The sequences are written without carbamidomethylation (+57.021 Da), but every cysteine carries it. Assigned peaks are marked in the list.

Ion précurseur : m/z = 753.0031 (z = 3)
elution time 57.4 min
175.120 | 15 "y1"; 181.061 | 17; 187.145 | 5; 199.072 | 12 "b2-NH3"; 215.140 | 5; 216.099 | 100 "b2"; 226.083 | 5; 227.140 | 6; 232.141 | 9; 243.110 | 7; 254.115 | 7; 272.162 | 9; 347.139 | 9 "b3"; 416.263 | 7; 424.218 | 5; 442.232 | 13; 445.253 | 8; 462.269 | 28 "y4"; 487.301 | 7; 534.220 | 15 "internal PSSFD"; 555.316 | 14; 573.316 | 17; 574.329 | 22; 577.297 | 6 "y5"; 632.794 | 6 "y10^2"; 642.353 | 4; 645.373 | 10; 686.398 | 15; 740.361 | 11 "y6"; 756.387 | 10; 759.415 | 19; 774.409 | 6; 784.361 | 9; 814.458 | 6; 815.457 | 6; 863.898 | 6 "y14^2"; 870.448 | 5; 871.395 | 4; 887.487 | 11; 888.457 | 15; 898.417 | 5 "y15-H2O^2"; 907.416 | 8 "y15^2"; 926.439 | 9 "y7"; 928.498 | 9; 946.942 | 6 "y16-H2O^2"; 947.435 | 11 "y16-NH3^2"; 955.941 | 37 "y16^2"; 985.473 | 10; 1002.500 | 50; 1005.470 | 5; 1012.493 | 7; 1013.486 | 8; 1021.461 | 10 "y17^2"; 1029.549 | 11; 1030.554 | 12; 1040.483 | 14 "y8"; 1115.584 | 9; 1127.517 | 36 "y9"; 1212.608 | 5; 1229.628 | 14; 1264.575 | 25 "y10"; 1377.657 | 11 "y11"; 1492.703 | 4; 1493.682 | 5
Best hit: SQMPSSFDLHSNWYDSSLR
Reliability: 99%
Molecular formula: C98H141N27O33S | Calculated mass: 2255.9906 Da | Mass error: -1.4 ppm | Explained intensity: 47% | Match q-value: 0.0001

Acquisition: Recorded for this sample: organism: Arabidopsis thaliana; strain: Columbia; material: submerged culture medium; genotype: wild type; medium: B5 liquid medium with 1% sucrose; extract: Lys-C/trypsin digest. Digestion protease: trypsin. Fragmentation was carried out by HCD, with Q Exactive as the instrument.